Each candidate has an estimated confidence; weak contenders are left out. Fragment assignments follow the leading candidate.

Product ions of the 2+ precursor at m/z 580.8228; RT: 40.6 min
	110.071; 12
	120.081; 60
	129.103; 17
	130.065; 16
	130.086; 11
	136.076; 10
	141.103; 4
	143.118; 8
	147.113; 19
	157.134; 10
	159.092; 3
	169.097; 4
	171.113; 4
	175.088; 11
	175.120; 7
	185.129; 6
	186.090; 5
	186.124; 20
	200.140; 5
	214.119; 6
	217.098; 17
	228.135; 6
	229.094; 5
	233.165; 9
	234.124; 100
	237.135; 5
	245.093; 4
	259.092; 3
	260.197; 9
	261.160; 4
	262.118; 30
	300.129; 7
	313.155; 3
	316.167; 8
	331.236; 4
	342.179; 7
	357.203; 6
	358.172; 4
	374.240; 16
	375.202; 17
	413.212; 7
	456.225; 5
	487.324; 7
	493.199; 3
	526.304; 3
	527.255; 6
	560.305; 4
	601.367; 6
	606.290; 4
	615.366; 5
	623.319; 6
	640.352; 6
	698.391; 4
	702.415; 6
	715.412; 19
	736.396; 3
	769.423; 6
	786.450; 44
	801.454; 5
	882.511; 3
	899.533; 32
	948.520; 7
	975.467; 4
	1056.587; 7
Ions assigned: 120.081 (immonium F), 129.103 (y1-H2O), 130.086 (y1-NH3), 147.113 (y1), 157.134 (LA-CO internal), 185.129 (LA internal), 186.090 (AN internal), 200.140 (NL-CO internal), 228.135 (NL internal), 229.094 (NN internal), 233.165 (FL-CO internal), 234.124 (a2), 245.093 (b2-NH3), 260.197 (y2), 261.160 (FL internal), 262.118 (b2), 300.129 (ANN internal), 342.179 (NNL internal), 374.240 (y3), 375.202 (b3), 413.212 (LANN internal), 487.324 (y4), 601.367 (y5), 698.391 (y6-NH3), 715.412 (y6), 769.423 (y7-NH3), 786.450 (y7), 882.511 (y8-NH3), 899.533 (y8)
Matches:
- NFLANNLNIK 0.99
Chemical formula: C52H85N15O15
Error: -3.4 ppm
Explained intensity: 67%

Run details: Sample from Triticum aestivum. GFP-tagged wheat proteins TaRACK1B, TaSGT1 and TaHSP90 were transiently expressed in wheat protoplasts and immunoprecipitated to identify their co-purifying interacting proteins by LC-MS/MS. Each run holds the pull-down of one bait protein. Proteins were digested with trypsin. The data were collected using HCD fragmentation.